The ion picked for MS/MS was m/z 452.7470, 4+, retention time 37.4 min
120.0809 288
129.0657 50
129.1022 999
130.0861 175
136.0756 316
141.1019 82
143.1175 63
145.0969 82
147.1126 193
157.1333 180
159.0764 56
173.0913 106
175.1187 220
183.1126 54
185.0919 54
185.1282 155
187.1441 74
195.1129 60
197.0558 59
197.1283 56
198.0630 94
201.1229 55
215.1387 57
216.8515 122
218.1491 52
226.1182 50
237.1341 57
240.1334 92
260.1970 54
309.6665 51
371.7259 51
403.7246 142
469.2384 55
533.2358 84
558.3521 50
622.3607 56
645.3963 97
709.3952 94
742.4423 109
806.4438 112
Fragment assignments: y1 +K = 147.1126, y2 +I = 260.1970, y5 +SM[Oxidation]K = 622.3607, y6 +S = 709.3952, y6(3+) = 237.1341, y7 +P = 806.4438, y7(2+) = 403.7246, b4 = 533.2358, y1-H2O = 129.1022, y1-NH3 = 130.0861, y6-CH4SO = 645.3963, y7-CH4SO = 742.4423, y7-CH4SO(2+) = 371.7259, b4-CH4SO = 469.2384
Proposed peptide: M[Oxidation]QKEITALAPSSM[Oxidation]KIK
Estimated confidence: 90%
Elemental formula: C77H138N20O25S2
Calculated monoisotopic mass: 1806.9583 Da
Mass error: +0.3 ppm
Bonds covered: 6 of 15
Measured neutral mass: 1806.959 Da
Order not fixed by the main ion series: M1-E4, I5-A9, S12-K14

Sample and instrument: Digested with trypsin. The spectra come from Q Exactive, and fragmentation was by HCD.